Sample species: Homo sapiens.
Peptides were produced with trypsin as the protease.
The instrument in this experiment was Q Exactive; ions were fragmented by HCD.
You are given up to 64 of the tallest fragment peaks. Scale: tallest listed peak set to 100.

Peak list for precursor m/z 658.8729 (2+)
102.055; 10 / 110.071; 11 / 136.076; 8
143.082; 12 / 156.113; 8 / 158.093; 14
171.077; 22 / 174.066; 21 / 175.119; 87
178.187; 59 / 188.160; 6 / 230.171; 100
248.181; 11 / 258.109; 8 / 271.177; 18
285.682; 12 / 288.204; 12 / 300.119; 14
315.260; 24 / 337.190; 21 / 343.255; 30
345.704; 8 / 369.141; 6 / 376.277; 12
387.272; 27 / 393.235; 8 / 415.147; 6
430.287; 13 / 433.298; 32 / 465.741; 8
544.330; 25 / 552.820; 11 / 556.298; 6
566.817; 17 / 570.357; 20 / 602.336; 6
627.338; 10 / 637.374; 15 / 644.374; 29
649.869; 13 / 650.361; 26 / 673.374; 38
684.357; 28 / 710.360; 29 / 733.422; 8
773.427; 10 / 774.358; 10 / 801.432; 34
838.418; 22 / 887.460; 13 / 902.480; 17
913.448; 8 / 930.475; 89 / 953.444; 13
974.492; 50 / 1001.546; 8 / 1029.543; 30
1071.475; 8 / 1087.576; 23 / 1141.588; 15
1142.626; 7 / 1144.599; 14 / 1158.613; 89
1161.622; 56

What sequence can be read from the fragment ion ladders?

The precursor m/z of 658.8729 at charge 2+ translates to a neutral mass of 1315.731 Da.

The y series goes from the C-terminus, and its starting value is water plus a proton (19.018):
y1 175.119: +156.101 = R
y2 288.204: +113.085 = L/I
y3 387.272: +99.068 = V
y5 644.374: +257.102 = a gap that could be A + W, or C(+57.02) + P, or E + Q
y7 887.460: +243.086 = a gap that could be D + Q, or E + N, or G + W
y8 974.492: +87.032 = S
The gap from the last y ion to the whole peptide (MH+) is 342.25, which corresponds to L/I with the terminal +229.16

b fragments, read from the N-terminus, starting with one proton (1.007):
b1 343.255: +342.248 = L/I with the terminal +229.16
b2 430.287: +87.032 = S
b3 544.330: +114.043 = N
b4 673.374: +129.044 = E
b5 801.432: +128.058 = Q
b6 930.475: +129.043 = E
b7 1029.543: +99.068 = V
b8 1142.626: +113.083 = L/I
Interval from the last b ion to the full peptide (MH+ less H2O): 156.10 = R

Answer: the peptide is [TMT6plex]-LSNEQEVLR, with calculated mass 1315.730 Da. Note that the steps do not separate L from I.

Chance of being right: 99%
Interpreted peaks: 102.055 -> E immonium, 158.093 -> y(1)-NH3, 175.119 -> y(1), 230.171 -> cleaved tag, 258.109 -> int EQ, 271.177 -> y(2)-NH3, 288.204 -> y(2), 315.260 -> a(1), 343.255 -> b(1), 387.272 -> y(3), 430.287 -> b(2), 544.330 -> b(3), 644.374 -> y(5), 649.869 -> precursor-H2O(2+), 650.361 -> precursor-NH3(2+), 673.374 -> b(4), 801.432 -> b(5), 887.460 -> y(7), 902.480 -> a(6), 913.448 -> b(6)-NH3, 930.475 -> b(6), 974.492 -> y(8), 1001.546 -> a(7), 1029.543 -> b(7), 1142.626 -> b(8)